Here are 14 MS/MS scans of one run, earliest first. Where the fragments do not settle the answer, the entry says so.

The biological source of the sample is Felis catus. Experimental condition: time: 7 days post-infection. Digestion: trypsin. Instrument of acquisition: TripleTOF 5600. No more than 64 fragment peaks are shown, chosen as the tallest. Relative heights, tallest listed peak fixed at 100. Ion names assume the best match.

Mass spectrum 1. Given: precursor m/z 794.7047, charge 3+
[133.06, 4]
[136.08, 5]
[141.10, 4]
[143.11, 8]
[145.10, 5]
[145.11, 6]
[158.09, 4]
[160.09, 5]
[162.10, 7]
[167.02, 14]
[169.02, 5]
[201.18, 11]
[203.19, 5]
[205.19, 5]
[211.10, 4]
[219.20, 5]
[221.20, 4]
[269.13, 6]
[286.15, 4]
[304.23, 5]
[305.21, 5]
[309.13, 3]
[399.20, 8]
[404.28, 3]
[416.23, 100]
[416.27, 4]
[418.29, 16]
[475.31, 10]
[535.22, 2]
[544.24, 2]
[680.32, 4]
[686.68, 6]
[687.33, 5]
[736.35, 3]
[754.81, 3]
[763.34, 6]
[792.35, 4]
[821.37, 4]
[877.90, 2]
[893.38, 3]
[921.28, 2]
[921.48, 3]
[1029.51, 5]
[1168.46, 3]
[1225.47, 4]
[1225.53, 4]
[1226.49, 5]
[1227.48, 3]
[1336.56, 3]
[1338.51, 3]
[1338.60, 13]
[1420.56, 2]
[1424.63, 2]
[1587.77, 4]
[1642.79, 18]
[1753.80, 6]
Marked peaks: no ion series assigned
Best candidate: no reliable match

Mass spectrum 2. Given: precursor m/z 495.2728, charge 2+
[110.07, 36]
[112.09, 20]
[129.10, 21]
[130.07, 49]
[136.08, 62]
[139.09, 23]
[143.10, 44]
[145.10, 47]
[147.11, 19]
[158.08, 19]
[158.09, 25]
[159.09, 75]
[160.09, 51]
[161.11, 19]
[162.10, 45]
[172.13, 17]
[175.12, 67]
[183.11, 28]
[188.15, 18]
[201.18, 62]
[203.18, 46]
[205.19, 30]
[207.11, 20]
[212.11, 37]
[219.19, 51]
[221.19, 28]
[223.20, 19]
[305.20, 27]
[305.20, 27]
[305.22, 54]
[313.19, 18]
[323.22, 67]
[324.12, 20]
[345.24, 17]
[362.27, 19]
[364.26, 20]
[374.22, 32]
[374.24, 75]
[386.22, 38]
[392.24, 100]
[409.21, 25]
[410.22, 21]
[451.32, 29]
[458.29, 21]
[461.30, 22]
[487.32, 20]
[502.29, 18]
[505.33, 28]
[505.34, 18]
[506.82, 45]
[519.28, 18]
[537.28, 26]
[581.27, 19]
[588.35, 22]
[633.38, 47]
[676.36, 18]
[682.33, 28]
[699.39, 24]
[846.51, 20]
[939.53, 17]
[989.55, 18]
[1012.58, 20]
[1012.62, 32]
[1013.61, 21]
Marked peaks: no ion series assigned
Best candidate: unassigned

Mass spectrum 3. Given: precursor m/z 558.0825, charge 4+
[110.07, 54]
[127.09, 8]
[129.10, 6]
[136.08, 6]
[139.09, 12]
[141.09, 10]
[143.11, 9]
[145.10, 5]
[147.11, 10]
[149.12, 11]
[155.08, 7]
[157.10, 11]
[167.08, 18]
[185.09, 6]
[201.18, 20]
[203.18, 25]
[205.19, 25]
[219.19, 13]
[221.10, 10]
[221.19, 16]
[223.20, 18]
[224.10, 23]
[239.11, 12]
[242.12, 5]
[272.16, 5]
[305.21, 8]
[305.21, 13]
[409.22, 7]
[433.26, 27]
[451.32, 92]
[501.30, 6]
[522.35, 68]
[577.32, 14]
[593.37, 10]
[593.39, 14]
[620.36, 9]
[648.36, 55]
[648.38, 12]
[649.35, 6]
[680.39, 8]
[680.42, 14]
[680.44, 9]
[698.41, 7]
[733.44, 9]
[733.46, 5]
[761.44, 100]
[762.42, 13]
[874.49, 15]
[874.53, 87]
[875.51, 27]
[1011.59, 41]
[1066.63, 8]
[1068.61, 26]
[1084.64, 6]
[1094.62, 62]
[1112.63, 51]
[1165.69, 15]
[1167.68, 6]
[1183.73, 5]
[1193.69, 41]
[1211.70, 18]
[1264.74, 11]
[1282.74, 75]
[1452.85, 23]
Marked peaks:
mz,ion
451.32,y1
522.35,y2
593.39,y3
680.42,y4
433.26,b1
577.32,b3
648.36,b4
761.44,b5
874.53,b6
1011.59,b7
1112.63,b8
1211.70,b9
1282.74,b10
698.41,b11 2+
1452.85,b12
501.30,y8-NH3 2+
1094.62,b8-H2O
1193.69,b9-H2O
1264.74,b10-H2O
620.36,a4
1084.64,a8
155.08,internal GP
157.10,internal PS-CO
185.09,internal PS
221.10,internal HT-H2O
239.11,internal HT
272.16,internal TVA
409.22,internal HTVA
110.07,Imm-H
305.21,intact tag
Best candidate: (itraq8)-QSGAIIHTVALGPSAAK(itraq8)
Match probability: 99%
Next best: nothing close
Calculated monoisotopic mass: 2228.3102 Da
Mass error: -4.2 ppm
Backbone bonds with an ion: 15 of 16
Protein: Calcium-activated chloride channel regulator 1 (CLCA1, A0ABI7YQI1)
Position in protein: 427-443
Residues the ladder does not order: S2-G3

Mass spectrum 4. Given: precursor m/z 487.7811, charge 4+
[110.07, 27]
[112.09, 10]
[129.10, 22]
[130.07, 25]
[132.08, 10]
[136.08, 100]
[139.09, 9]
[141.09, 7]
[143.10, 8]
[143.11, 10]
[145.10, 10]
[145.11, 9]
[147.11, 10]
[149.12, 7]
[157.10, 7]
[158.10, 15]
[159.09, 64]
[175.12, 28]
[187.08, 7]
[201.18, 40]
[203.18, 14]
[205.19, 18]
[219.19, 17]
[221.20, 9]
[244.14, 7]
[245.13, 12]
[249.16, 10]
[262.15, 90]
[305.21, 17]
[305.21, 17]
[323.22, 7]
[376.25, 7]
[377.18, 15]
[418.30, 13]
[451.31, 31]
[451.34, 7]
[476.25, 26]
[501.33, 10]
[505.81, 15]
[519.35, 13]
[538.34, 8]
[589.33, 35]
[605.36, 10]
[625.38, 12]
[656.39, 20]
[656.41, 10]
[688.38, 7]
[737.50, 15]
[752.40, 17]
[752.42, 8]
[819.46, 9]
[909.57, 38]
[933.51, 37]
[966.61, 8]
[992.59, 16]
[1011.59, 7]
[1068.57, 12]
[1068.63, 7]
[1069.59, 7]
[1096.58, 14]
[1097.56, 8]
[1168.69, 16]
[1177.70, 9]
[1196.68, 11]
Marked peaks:
mz,ion
451.31,y1
737.50,b1
505.81,b4 2+
1196.68,b6
992.59,b4-H2O
305.21,intact tag
Best candidate: (itraq8)-K(itraq8)GESGETEAK(itraq8)
Match probability: 40%
Next best: nothing close

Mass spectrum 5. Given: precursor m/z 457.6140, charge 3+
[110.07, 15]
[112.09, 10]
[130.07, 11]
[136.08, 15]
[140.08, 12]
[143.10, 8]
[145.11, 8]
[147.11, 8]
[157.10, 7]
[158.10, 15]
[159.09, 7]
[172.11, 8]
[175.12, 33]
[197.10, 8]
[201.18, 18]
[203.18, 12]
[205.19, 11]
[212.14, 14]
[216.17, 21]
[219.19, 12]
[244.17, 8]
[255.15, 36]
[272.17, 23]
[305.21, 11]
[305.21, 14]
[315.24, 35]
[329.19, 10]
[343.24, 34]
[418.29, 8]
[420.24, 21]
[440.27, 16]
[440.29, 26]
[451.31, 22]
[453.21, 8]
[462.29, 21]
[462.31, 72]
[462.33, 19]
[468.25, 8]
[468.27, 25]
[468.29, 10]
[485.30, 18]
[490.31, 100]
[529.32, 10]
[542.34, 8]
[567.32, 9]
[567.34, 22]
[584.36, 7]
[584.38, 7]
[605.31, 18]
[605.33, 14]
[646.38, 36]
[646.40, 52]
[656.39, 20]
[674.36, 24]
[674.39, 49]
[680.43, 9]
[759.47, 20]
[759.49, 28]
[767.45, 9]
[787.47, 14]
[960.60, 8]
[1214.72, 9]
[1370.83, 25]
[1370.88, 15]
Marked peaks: no ion series assigned
Best candidate: no reliable match

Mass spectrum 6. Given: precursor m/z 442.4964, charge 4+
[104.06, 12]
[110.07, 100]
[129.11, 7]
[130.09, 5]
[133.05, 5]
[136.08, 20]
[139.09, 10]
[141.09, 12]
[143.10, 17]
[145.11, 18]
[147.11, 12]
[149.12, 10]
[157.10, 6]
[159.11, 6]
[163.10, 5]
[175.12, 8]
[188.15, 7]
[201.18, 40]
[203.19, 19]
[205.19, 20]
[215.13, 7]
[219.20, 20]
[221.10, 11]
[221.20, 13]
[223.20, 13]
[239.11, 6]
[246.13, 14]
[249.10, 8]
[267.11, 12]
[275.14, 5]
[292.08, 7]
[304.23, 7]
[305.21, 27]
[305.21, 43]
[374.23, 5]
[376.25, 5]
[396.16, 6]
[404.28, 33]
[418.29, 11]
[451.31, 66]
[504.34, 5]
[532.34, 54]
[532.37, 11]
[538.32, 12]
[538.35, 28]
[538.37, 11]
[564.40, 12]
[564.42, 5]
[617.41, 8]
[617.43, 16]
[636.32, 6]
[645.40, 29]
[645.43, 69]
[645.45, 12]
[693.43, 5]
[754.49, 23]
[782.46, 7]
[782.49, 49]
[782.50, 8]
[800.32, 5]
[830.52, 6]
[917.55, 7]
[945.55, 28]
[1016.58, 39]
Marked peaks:
mz,ion
451.31,y1
564.40,y2
830.52,y4
404.28,b1
104.06,Imm-M
110.07,Imm-H
305.21,intact tag
Best candidate: (itraq8)-VMC(cam)IEHEIK(itraq8)
Match probability: 25%
Next best: nothing close

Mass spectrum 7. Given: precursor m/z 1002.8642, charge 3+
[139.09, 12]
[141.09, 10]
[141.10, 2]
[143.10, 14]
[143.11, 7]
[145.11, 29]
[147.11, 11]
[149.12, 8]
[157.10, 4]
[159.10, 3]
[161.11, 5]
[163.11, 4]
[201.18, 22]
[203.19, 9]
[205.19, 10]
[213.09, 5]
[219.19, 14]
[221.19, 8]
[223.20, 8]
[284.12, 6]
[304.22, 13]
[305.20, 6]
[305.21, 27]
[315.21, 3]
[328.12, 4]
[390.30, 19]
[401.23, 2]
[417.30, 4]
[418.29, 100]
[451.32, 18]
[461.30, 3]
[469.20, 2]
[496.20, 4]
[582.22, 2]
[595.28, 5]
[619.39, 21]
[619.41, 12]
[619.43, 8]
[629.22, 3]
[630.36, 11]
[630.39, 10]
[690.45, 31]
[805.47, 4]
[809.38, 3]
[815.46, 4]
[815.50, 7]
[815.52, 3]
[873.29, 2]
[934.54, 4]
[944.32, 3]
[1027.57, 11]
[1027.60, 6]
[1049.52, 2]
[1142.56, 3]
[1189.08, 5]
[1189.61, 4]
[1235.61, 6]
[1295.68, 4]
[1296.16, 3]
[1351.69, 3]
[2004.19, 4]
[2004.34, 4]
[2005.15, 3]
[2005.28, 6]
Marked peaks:
mz,ion
451.32,y1
619.41,y3
690.45,y4
805.47,y5
1049.52,y7
1235.61,y8
418.29,b1
630.39,b3
390.30,a1
284.12,internal PDA
496.20,internal PDPDA
629.22,internal PDDWD
815.50,internal PDAVK(itraq8)
305.21,intact tag
Best candidate: (itraq8)-IPDPDAVK(itraq8)PDDWDEDAPAK(itraq8)
Match probability: 90%
Next best: nothing close
Calculated monoisotopic mass: 3005.5750 Da
Mass error: -1.4 ppm
Backbone bonds with an ion: 8 of 18
Protein: Calnexin (CANX, A0ABI7ZKC6)
Position in protein: 294-312
Residues the ladder does not order: P2-D3, P4-D11, D13-E14, P17-A18

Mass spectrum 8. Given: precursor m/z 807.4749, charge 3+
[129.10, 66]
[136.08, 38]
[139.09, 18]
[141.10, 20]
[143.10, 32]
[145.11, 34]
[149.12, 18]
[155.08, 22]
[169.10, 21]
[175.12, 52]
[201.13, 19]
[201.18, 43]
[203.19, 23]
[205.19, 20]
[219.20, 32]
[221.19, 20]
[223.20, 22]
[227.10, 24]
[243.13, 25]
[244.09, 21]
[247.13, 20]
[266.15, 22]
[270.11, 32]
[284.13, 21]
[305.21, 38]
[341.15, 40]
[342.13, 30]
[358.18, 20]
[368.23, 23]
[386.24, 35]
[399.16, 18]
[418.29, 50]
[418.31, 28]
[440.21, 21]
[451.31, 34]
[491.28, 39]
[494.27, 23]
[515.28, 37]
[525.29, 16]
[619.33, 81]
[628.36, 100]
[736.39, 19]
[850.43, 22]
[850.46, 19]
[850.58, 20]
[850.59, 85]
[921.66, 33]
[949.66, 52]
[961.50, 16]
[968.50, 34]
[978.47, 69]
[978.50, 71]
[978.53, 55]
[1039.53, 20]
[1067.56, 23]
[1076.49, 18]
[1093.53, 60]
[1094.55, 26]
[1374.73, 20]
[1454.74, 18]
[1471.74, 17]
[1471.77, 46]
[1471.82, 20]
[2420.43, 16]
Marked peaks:
mz,ion
175.12,y1
1471.77,y9
736.39,y9 2+
418.29,b1
850.59,b2
949.66,b3
1454.74,y9-NH3
921.66,a3
2420.43,parent
136.08,Imm-Y
305.21,intact tag
Best candidate: (itraq8)-IK(itraq8)VGQMQYEK(itraq8)QR
Match probability: 30%
Next best: nothing close

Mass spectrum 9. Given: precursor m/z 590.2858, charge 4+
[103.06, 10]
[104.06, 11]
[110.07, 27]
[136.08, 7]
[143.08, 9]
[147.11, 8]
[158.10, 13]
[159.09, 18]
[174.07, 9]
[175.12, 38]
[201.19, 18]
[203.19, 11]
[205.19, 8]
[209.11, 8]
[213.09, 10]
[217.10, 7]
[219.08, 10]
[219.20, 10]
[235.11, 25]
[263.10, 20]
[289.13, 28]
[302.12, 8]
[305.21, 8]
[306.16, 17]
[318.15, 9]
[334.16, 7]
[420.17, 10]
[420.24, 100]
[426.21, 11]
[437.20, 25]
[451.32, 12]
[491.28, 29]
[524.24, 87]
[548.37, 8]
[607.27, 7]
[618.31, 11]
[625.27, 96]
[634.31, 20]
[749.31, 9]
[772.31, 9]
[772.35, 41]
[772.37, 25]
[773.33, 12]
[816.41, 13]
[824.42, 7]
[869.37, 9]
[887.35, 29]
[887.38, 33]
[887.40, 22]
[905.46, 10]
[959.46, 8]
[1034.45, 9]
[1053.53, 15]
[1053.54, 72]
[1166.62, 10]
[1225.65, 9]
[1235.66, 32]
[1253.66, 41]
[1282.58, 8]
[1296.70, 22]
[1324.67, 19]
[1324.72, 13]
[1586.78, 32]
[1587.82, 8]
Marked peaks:
mz,ion
175.12,y1
306.16,y2
437.20,y3
524.24,y4
625.27,y5
772.35,y6
887.38,y7
1034.45,y8
420.24,b1
491.28,b2
1053.54,b7
1166.62,b8
1253.66,b9
1324.67,b10
1586.78,b12
158.10,y1-NH3
289.13,y2-NH3
420.17,y3-NH3
607.27,y5-H2O
869.37,y7-H2O
824.42,b5-NH3
1235.66,b9-H2O
1225.65,a9
1296.70,a10
209.11,internal AH
219.08,internal SM
235.11,internal FD-CO
263.10,internal FD
426.21,internal GRPD
104.06,Imm-M
110.07,Imm-H
Best candidate: (itraq8)-DAHGRPDISAFDFTSMMR
Match probability: 99%
Next best: nothing close
Calculated monoisotopic mass: 2357.1199 Da
Mass error: -2.5 ppm
Backbone bonds with an ion: 13 of 17
Protein: Molecule interacting with CasL protein 1 (MICAL1, A0ABI7VWA0)
Position in protein: 393-410
Residues the ladder does not order: H3-D7

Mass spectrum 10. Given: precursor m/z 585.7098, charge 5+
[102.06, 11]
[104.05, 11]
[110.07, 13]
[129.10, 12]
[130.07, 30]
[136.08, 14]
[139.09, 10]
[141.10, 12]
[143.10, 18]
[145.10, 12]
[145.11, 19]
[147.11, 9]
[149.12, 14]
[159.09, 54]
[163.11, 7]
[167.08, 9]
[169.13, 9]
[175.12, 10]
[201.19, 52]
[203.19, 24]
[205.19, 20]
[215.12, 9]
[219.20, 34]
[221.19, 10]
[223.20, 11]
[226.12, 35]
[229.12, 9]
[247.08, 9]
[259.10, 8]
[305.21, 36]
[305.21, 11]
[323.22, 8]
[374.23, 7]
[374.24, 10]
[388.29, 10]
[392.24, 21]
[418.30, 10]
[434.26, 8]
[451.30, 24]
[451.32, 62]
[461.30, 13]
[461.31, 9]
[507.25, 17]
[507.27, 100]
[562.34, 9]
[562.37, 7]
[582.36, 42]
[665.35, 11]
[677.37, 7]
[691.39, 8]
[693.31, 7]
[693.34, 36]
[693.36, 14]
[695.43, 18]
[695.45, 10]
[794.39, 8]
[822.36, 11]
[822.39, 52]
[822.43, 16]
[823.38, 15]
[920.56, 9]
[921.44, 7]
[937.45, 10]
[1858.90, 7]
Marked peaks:
mz,ion
451.32,y1
582.36,y2
695.45,y3
920.56,y5
392.24,b1
507.27,b2
693.34,b3
822.39,b4
921.44,b5
677.37,b6 2+
665.35,a3
691.39,internal K(itraq8)EE
104.05,Imm-M
159.09,Imm-W
305.21,intact tag
Best candidate: (itraq8)-SDWEVK(itraq8)EEMDFPQLMK(itraq8)
Match probability: 99%
Next best: nothing close
Calculated monoisotopic mass: 2923.5228 Da
Mass error: -3.5 ppm
Backbone bonds with an ion: 10 of 15
Protein: Eukaryotic translation initiation factor 3 subunit D (EIF3D, A0ABI8AAD7)
Position in protein: 166-181
Residues the ladder does not order: E7-F11, P12-Q13

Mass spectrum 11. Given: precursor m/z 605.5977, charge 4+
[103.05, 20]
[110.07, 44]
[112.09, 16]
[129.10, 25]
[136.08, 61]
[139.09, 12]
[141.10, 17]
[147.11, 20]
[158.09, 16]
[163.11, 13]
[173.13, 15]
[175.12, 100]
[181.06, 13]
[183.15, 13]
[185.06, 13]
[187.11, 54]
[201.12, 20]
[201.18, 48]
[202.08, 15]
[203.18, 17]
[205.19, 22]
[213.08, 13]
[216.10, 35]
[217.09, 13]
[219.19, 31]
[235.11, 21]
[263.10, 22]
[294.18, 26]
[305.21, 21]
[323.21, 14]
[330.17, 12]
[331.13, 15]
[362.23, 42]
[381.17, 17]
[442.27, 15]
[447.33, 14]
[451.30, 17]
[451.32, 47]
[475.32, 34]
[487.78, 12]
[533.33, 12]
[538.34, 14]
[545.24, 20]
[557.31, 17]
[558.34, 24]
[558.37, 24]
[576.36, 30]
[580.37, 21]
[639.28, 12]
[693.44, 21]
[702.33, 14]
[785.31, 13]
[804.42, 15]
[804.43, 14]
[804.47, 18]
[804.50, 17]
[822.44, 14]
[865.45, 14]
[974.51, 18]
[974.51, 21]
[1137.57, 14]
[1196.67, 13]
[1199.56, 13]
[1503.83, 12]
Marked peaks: no ion series assigned
Best candidate: no reliable match

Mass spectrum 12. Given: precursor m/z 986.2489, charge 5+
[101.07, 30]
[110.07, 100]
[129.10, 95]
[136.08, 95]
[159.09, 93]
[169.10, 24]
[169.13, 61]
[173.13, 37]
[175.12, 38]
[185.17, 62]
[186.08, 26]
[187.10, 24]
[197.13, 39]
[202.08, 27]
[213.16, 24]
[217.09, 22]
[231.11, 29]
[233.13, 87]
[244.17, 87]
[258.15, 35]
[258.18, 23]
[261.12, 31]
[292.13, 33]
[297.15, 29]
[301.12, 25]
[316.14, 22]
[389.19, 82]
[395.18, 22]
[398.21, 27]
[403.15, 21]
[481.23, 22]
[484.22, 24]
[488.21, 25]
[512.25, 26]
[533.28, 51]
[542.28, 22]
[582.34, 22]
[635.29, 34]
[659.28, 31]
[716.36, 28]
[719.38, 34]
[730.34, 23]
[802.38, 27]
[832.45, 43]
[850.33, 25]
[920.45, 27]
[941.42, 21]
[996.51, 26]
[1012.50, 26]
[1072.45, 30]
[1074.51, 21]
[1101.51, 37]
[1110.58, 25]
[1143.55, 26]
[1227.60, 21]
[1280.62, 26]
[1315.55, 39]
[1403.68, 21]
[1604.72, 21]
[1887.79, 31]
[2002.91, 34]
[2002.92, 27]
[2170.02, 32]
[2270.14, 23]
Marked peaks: no ion series assigned
Best candidate: unassigned

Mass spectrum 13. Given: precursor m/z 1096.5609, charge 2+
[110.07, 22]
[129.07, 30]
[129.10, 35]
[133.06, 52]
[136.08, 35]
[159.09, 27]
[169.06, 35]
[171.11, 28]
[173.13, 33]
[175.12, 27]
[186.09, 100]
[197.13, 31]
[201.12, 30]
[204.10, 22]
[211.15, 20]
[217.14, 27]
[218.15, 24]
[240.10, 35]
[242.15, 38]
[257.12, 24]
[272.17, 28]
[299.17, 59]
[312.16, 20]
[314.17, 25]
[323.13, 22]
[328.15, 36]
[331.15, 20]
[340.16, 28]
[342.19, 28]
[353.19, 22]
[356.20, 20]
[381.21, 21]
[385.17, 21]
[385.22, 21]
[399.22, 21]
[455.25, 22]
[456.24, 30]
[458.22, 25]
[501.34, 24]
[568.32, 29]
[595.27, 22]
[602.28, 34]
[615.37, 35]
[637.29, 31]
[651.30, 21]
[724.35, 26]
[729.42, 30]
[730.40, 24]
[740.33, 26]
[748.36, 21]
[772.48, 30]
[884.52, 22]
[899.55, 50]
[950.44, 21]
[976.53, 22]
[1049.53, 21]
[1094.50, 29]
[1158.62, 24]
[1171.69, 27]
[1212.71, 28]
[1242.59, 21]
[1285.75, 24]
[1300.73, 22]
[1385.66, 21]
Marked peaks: no ion series assigned
Best candidate: no reliable match

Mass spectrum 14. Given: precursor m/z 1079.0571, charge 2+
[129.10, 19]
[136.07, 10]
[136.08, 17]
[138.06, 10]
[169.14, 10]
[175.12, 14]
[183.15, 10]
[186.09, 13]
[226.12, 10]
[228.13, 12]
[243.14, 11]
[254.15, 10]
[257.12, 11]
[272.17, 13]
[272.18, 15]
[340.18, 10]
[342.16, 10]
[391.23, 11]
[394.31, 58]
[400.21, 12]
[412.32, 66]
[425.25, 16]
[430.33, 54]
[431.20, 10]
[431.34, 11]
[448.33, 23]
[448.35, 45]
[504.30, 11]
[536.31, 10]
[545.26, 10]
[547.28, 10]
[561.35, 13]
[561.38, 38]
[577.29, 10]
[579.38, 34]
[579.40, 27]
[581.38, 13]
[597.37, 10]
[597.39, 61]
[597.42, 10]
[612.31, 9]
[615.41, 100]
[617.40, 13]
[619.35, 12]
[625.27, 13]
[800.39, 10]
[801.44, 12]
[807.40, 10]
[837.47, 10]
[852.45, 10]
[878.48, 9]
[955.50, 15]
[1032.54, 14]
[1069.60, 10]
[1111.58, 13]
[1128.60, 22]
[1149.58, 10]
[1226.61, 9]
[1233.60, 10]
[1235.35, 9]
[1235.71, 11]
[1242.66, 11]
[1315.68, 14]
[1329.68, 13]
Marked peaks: no ion series assigned
Best candidate: unidentified